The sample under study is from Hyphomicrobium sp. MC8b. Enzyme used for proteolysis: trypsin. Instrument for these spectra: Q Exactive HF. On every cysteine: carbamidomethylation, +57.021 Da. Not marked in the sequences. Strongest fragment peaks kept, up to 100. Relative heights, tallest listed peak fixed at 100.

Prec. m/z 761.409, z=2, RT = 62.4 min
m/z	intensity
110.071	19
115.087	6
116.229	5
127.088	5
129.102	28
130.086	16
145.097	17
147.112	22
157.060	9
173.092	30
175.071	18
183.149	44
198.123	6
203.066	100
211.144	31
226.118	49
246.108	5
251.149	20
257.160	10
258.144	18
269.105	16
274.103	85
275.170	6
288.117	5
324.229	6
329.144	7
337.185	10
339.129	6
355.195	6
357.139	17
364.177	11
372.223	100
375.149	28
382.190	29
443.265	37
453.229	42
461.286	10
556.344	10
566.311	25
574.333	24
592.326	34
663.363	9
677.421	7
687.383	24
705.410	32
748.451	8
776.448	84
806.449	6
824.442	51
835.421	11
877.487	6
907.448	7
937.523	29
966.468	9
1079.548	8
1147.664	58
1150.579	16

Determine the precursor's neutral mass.
1520.803 Da, found by subtracting 1.00728 from the m/z and multiplying the difference by 2.

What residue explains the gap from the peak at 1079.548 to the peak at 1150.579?
The gap equals 71.031 and corresponds to alanine (A), which has a residue mass of 71.037.

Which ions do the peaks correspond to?
y1: 147.112
y2: 275.170
y3: 372.223
y4: 443.265
y5: 556.344
y6: 687.383
y7: 824.442
y8: 937.523
y10: 1147.664
y10^2: 574.333
b2: 203.066
b3: 274.103
b4: 375.149
b8: 835.421
b9: 966.468
b10: 1079.548
b11: 1150.579
y1-H2O: 129.102
y1-NH3: 130.086
y2-H2O: 257.160
y2-NH3: 258.144
y3-NH3: 355.195
b4-H2O: 357.139
a2: 175.071
a3: 246.108
internal AT-CO: 145.097
internal AT: 173.092
internal PI-CO: 183.149
internal PQ-CO: 198.123
internal PI: 211.144
internal PQ: 226.118
internal LH: 251.149
internal HM: 269.105
internal DAT: 288.117
internal PIL: 324.229
internal LHM: 382.190
internal HMLA: 453.229
internal PILH: 461.286
internal PILHM: 592.326
internal PILHML: 705.410
Imm-H: 110.071

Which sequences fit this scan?
SDATPILHMLAPQK
Probability: 0.99